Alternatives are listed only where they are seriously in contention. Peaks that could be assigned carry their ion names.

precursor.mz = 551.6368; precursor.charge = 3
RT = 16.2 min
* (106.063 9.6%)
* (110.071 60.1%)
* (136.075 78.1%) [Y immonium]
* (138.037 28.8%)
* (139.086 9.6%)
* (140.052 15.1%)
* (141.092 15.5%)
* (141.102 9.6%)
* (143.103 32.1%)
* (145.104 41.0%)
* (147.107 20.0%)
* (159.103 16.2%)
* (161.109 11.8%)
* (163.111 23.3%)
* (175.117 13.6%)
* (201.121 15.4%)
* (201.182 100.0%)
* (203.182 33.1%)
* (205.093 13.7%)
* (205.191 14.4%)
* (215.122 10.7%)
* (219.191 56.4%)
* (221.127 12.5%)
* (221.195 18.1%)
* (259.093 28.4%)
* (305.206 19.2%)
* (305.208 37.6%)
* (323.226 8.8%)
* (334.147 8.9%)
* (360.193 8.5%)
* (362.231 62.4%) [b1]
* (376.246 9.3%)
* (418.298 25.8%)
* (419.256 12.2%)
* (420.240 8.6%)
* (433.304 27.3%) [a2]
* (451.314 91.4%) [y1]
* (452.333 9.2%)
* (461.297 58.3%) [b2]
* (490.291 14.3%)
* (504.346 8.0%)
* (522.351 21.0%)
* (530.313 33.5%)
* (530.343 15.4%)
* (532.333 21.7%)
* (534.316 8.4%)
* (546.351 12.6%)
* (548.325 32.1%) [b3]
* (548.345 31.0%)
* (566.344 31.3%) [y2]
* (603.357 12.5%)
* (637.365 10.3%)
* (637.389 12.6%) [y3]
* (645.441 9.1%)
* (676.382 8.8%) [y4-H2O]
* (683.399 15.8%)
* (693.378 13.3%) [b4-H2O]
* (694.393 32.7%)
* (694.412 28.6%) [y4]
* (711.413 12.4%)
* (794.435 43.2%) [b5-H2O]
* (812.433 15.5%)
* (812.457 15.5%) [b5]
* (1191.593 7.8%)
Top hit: [+304.2054]-GVSYTFGADK[+304.2054]
Probability correct: 0.99
Formula: C61[13C]14H117N17[15N]2O22 | Theoretical neutral mass: 1651.9031 Da | Precursor mass error: -8.8 ppm | Matched intensity: 33% | Backbone bonds with an ion: 8 of 9 | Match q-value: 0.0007 | Observed mass: 1651.889 Da | Order taken from the database: Y4-T5

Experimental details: The sample derives from Arachis hypogaea. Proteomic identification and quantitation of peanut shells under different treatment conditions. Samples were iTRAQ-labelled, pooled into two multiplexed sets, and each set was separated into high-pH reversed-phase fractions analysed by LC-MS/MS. iTRAQ-labelled peptides pooled, fractionated by high-pH (pH 9.8) reversed-phase HPLC on a Prominence system, fractions analysed on a TripleTOF 5600. Experimental condition: run type: fraction series; material: shell; extract: high-pH reversed-phase peptide fraction; itraq channels: mixed treatment conditions. The protease used was trypsin. Run on TripleTOF 5600.